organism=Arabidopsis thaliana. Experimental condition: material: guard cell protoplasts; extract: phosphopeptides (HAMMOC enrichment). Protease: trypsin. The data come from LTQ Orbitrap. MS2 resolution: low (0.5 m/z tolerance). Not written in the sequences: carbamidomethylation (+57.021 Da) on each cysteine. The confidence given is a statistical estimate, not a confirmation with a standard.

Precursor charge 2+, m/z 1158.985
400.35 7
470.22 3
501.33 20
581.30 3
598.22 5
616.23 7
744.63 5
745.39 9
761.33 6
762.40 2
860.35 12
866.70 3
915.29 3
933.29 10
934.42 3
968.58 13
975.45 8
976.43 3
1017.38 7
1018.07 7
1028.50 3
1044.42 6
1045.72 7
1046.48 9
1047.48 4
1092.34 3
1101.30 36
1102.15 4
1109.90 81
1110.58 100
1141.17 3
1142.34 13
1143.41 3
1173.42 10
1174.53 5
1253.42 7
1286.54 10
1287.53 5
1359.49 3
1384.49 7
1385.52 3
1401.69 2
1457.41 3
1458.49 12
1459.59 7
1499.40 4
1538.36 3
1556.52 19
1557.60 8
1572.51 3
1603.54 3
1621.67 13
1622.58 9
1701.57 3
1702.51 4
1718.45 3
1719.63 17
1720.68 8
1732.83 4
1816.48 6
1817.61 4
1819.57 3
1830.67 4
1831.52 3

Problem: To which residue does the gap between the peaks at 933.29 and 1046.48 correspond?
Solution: The difference is 113.19, which corresponds to leucine or isoleucine (L/I), residue mass 113.08.

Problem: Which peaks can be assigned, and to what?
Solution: p-H3PO4^2 at 1109.90, y5 at 501.33, y14 at 1556.52, y15 at 1719.63, y10 at 1142.34, y17-H3PO4^2 at 968.58, y15-H3PO4 at 1621.67, y14-H3PO4 at 1458.49, y8 at 860.35, y11-H3PO4 at 1173.42, y12-H3PO4 at 1286.54, b8 at 933.29, b9 at 1046.48, y15-H3PO4 13C at 1622.58, y7 at 745.39, y9 at 975.45, y15 13C at 1720.68, y14 13C at 1557.60, y11-H2O at 1253.42, y4 at 400.35, y12 at 1384.49, y17^2 at 1017.38, y6 at 616.23, y14-H3PO4 13C at 1459.59, b6 at 761.33, y10-H3PO4 at 1044.42, y12-H3PO4 13C at 1287.53, y11-H3PO4 13C at 1174.53, y15-NH3 at 1702.51, y13 at 1499.40, b9 13C at 1047.48, y16-NH3 at 1830.67, y12 13C at 1385.52, y9 13C at 976.43, b9-H2O at 1028.50, y10 13C at 1143.41, b5-NH3 at 581.30, y16-NH3 13C at 1831.52, b4 at 470.22, b13 at 1572.51, b14-H3PO4 at 1603.54, b12-H3PO4 at 1359.49, b8 13C at 934.42, y13-H3PO4 at 1401.69, b6 13C at 762.40

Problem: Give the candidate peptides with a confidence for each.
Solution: IGIWQYGDIES[Phospho]DDEDTGPAR
Posterior probability: 99%
Could also be: -

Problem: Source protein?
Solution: Ribonuclease TUDOR 1 (TSN1, Q8VZG7), residues 965 to 984 (not unique: other genes encoding it, 2).

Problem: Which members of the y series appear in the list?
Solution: y4, y5, y6, y7, y8, y9, y10, y12, y13, y14, y15 and y17.